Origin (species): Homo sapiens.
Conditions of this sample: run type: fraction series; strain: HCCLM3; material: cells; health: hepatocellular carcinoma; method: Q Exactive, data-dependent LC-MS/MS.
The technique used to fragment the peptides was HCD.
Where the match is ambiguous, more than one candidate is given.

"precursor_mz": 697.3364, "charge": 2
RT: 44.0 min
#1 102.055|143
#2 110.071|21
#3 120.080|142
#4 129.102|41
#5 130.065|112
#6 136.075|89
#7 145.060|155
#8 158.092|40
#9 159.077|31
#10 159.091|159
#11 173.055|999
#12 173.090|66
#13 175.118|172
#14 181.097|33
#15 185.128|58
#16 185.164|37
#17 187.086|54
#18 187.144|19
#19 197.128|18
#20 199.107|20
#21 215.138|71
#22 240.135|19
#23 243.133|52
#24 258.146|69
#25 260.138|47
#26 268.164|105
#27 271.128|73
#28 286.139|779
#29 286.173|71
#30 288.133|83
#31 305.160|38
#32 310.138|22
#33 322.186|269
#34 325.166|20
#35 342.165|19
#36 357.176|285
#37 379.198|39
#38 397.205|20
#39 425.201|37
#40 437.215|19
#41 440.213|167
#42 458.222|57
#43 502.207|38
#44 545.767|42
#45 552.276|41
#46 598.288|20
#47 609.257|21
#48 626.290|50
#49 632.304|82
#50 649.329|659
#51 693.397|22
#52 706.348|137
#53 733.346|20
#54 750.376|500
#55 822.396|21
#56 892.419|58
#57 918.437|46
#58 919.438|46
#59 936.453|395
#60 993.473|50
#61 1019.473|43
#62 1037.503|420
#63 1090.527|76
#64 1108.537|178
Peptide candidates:
1. [Carbamyl]-ELATWTPTEFR (confidence 99%)
Chemical formula: C63H92N16O20
Precursor error: -6.5 ppm
Protein: Protein S100-A3 (S100A3, P33764)
Residues: 41-51
Organism: Homo sapiens
Precursor neutral mass: 1392.658 Da
Order taken from the database: T8-E9
Assigned peaks: 175.118 -> y(1), 322.186 -> y(2), 552.276 -> y(4), 649.329 -> y(5), 325.166 -> y(5)++, 750.376 -> y(6), 936.453 -> y(7), 1037.503 -> y(8), 1108.537 -> y(9), 173.055 -> b(1), 286.139 -> b(2), 357.176 -> b(3), 458.222 -> b(4), 158.092 -> y(1)-NH3, 305.160 -> y(2)-NH3, 632.304 -> y(5)-NH3, 733.346 -> y(6)-NH3, 918.437 -> y(7)-H2O, 1090.527 -> y(9)-H2O, 545.767 -> y(9)-H2O++, 440.213 -> b(4)-H2O, 626.290 -> b(5)-H2O, 145.060 -> a(1), 258.146 -> a(2), 173.090 -> AT internal, 181.097 -> TP-H2O internal, 185.128 -> LA internal, 199.107 -> TP internal, 260.138 -> TW-CO internal, 268.164 -> LAT-H2O internal, 286.173 -> LAT internal, 288.133 -> TW internal, 102.055 -> immonium E, 120.080 -> immonium F, 159.091 -> immonium W, 919.438 -> y(7)-H2O isotope